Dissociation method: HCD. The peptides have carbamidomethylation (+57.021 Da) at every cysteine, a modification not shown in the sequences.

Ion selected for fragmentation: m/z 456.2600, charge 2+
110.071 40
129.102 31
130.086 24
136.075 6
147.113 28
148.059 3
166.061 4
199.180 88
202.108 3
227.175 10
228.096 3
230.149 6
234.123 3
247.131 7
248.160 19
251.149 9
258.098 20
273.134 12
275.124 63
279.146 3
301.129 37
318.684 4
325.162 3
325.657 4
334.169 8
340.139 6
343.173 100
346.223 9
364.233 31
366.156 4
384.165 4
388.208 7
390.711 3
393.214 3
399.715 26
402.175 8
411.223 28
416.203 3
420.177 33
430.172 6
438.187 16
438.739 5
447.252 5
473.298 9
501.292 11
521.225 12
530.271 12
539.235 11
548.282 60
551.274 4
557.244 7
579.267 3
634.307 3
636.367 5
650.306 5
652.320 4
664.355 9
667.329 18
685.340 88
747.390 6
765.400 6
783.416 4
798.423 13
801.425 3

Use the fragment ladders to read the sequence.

Precursor (2+) at m/z 456.2600: neutral mass 910.505 Da.

The y ladder begins at 19.018 (water plus a proton) and is read from the C-terminus:
y1 147.113: +128.095 = K
y2 248.160: +101.047 = T
y3 411.223: +163.063 = Y
y4 548.282: +137.059 = H
y5 685.340: +137.058 = H
y6 798.423: +113.083 = L/I
From the last y ion to the whole peptide (MH+): 113.09 = L/I

With a proton (1.007) as the starting point, the b ladder from the N-terminus reads:
b2 227.175: +226.168 = perhaps L/I + L/I
b3 364.233: +137.058 = H
b4 501.292: +137.059 = H
b5 664.355: +163.063 = Y
b6 765.400: +101.045 = T
Going from the last b ion to the whole peptide (MH+ minus water): 128.10 = K

The peptide in the match is LIHHYTK, at 910.502 Da by calculation. The masses do not tell L from I, so that choice is not read from the ladders.

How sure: very strong, 99%
Fragment matches: 343.173 (y5^2+); 685.340 (y5); 199.180 (a2); 275.124 (int HH); 548.282 (y4); 110.071 (imm. H); 301.129 (int HY); 129.102 (y1-18); 364.233 (b3); 411.223 (y3); 147.113 (y1); 399.715 (y6^2+); 130.086 (y1-17); 248.160 (y2); 667.329 (y5-18); 438.187 (int HHY); 798.423 (y6); 530.271 (y4-18); 273.134 (int HY-28); 501.292 (b4); 539.235 (int HHYT); 227.175 (b2); 346.223 (b3-18); 664.355 (b5); 473.298 (a4); 251.149 (b4^2+); 402.175 (int HYT); 334.169 (y5-18^2+); 388.208 (int IHH); 247.131 (int HH-28); 136.075 (imm. Y); 230.149 (y2-18); 765.400 (b6); 747.390 (b6-18); 447.252 (prec-18^2+); 551.274 (int IHHY); 384.165 (int HYT-18); 393.214 (y3-18); 390.711 (y6-18^2+)